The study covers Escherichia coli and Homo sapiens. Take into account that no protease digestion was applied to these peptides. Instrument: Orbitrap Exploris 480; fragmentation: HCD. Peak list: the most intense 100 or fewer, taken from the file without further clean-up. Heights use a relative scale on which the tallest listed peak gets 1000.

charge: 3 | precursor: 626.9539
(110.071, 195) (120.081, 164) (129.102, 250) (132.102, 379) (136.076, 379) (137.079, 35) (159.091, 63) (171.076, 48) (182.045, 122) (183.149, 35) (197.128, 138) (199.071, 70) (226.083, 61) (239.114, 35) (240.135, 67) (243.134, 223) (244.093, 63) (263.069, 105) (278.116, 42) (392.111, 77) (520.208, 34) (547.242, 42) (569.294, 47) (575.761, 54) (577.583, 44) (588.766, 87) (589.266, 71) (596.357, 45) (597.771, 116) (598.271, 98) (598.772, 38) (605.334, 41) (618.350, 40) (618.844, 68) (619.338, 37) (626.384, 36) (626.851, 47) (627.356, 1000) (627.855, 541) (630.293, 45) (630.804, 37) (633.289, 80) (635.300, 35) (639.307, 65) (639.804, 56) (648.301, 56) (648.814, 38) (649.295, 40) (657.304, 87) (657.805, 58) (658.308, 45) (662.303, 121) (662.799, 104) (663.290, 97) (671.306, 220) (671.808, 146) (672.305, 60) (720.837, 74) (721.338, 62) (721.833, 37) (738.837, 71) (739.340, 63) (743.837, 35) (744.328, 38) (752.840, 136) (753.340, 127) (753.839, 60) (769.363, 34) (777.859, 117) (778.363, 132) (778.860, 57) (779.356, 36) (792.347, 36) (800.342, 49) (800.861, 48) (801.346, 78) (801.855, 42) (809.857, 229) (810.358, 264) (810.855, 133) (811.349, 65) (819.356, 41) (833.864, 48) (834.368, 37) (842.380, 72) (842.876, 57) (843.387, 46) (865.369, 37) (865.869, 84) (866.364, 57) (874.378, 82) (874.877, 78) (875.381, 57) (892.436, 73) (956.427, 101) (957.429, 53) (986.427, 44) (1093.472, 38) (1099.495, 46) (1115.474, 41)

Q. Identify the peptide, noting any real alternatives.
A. {"DM(+15.99)EKIWHHTFYNEL": 0.99}

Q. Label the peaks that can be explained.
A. immonium H (110.071) | immonium F (120.081) | y_1 (132.102) | immonium Y (136.076) | immonium Y iso1 (137.079) | immonium W (159.091) | b_2-CH4SO (199.071) | int. NE-H2O (226.083) | int. HT (239.114) | y_2-H2O (243.134) | int. NE (244.093) | b_2 (263.069) | int. YN (278.116) | b_3 (392.111) | b_4 (520.208) | b_8^2 (547.242) | b_5-CH4SO (569.294) | b_9-H2O^2 (588.766) | b_9-H2O^2 iso1 (589.266) | b_9^2 (597.771) | b_9^2 iso1 (598.271) | b_9^2 iso2 (598.772) | b_5 (633.289) | b_10-H2O^2 (662.303) | b_10-H2O^2 iso1 (662.799) | b_10^2 (671.306) | b_10^2 iso1 (671.808) | b_10^2 iso2 (672.305) | b_11-H2O^2 (743.837) | b_11-NH3^2 (744.328) | b_11^2 (752.840) | b_11^2 iso1 (753.340) | b_11^2 iso2 (753.839) | b_12-H2O^2 (800.861) | b_12^2 (809.857) | b_12^2 iso1 (810.358) | b_12^2 iso2 (810.855) | b_13-H2O^2 (865.369) | b_13-NH3^2 (865.869) | b_13-NH3^2 iso1 (866.364) | b_13^2 (874.378) | b_13^2 iso1 (874.877) | b_13^2 iso2 (875.381) | b_7-CH4SO (892.436) | b_7 (956.427) | b_7 iso1 (957.429)

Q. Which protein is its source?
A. Actin, cytoplasmic 2 (ACTG1, P63261, Homo sapiens), residues 81 to 94 (other genes whose proteins hold it: 8).

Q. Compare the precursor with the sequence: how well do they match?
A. Taking 626.9542 as the calculated m/z, the error equals -0.4 ppm.

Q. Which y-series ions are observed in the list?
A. y1.

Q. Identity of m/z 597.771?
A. m/z 597.771 is due to b_9^2, that is, the first 9 residues (DMEKIWHHT), charge 2+.